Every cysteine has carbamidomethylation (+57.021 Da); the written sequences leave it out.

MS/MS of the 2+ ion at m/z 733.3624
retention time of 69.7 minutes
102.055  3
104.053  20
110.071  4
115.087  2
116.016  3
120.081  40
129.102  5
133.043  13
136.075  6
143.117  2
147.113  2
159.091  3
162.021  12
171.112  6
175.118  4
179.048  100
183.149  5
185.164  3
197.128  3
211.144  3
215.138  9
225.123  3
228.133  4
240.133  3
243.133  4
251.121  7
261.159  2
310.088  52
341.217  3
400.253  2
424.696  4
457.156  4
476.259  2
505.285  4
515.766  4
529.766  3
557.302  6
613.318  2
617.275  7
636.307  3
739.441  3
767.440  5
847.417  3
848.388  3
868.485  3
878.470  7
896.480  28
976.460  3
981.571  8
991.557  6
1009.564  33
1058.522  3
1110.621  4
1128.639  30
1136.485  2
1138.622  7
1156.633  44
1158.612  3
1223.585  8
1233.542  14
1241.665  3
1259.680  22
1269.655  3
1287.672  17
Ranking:
#1 ELGTRPIELFMC - 99%
Modifications: only the fixed ones
Chemical formula: C64H104N16O19S2
Theoretical neutral mass: 1464.7105 Da
Peptide ends: one end was not made by the enzyme
Order taken from the database: E1-L2, G3-R5, P6-I7
Peak labels: 102.055 is a1, 104.053 is immonium M, 120.081 is immonium F, 133.043 is immonium C(cam), 143.117 is LG-CO internal, 171.112 is LG internal, 179.048 is y1, 183.149 is PI-CO internal, 211.144 is PI internal, 215.138 is a2, 225.123 is b2-H2O, 243.133 is b2, 261.159 is LF internal, 310.088 is y2, 457.156 is y3, 505.285 is b9(2+), 557.302 is b5, 739.441 is a7, 767.440 is b7, 868.485 is a8, 878.470 is b8-H2O, 896.480 is b8, 981.571 is a9, 991.557 is b9-H2O, 1009.564 is b9, 1128.639 is a10, 1138.622 is b10-H2O, 1156.633 is b10, 1223.585 is y10, 1259.680 is a11, 1269.655 is b11-H2O, 1287.672 is b11

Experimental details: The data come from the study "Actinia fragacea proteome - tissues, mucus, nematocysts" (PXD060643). Sample: Actinia fragacea. Sample details: material: nematocysts; extract: SDT buffer protein extract, trypsin digest. Digestion enzyme: trypsin. Source instrument: Q Exactive HF.